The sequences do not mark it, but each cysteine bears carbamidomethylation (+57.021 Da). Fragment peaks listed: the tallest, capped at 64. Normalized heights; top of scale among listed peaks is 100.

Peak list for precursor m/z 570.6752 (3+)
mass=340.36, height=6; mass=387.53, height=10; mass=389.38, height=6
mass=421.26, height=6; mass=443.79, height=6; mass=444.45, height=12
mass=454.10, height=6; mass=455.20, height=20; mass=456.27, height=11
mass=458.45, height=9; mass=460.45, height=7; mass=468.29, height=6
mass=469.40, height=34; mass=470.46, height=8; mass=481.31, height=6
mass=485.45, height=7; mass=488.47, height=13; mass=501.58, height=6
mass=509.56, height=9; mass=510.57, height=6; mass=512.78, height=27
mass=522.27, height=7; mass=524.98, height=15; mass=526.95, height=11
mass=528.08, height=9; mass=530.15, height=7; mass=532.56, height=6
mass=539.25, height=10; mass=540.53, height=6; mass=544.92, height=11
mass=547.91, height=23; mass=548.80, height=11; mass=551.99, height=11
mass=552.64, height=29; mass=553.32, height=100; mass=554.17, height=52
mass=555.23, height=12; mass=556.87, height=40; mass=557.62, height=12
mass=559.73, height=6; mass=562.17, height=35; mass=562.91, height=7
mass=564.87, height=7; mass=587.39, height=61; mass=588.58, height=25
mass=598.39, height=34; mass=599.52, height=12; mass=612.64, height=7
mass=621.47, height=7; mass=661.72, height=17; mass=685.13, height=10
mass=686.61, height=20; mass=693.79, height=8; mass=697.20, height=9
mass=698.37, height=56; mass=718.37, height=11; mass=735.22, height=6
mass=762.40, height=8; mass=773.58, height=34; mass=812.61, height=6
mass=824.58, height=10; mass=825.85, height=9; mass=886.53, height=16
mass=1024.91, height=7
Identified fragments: y3 +LEK 389.38; y4 +V 488.47; y5 +V 587.39; y6 +V 686.61; y7 +S 773.58; y7²⁺ 387.53; y8 +L 886.53; y8²⁺ 443.79; y10²⁺ +PE 556.87; y11²⁺ +E 621.47; y13²⁺ +QV 735.22; b5 598.39; b7 +PE 824.58; b9²⁺ +LS 512.78; b10²⁺ +V 562.17; b12²⁺ +VV 661.72; b13²⁺ +L 718.37; b10-H2O²⁺ 553.32; b4 or b8²⁺ 469.40; precursor-H2O³⁺ 564.87; y5 iso1 588.58; b5 iso1 599.52
Candidate: LKQVEPELSVVVLEK [very high, 99%]
Modified residues: none
Chemical formula: C78H136N18O24
Bonds covered: 10 of 14

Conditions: Protease: trypsin. Data acquired on LTQ Orbitrap Elite. The fragment scans are low resolution (about ±0.5 m/z).